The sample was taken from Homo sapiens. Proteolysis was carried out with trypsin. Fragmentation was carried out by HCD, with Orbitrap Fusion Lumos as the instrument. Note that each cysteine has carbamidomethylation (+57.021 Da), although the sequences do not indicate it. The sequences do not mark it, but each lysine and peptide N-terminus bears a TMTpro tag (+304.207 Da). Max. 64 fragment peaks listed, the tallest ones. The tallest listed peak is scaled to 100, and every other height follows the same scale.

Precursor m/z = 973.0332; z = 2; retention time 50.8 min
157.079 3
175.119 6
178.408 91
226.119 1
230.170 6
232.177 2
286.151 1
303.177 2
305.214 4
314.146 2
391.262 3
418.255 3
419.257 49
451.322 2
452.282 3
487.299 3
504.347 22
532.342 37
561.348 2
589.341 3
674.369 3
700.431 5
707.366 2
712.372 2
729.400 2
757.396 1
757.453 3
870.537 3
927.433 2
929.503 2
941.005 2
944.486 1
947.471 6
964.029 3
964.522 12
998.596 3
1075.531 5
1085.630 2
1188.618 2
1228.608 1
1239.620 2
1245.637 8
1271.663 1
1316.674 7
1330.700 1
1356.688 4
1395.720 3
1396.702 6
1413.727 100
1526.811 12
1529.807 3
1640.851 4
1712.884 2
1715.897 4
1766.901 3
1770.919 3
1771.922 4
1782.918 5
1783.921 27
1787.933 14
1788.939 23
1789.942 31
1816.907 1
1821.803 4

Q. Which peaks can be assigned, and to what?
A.
mz,ion
175.119,y1
226.119,PAG internal
286.151,y2-NH3
303.177,y2
305.214,intact tag
314.146,NQA internal
391.262,a1
419.257,b1
487.299,y4
504.347,a2
532.342,b2
700.431,b4
707.366,y13²⁺
712.372,y6-NH3
729.400,y6
757.453,b5
870.537,b6
947.471,y8
964.029,precursor-H2O²⁺
964.522,precursor-NH3²⁺
998.596,b7
1075.531,y9
1085.630,b8
1188.618,y10
1228.608,y11-NH3
1245.637,y11
1316.674,y12
1330.700,b10
1395.720,y13-H2O
1396.702,y13-NH3
1413.727,y13
1526.811,y14
1529.807,b12

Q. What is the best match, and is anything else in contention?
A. NIPAGLQSMNQALQR
Match confidence: very high
Runners-up: -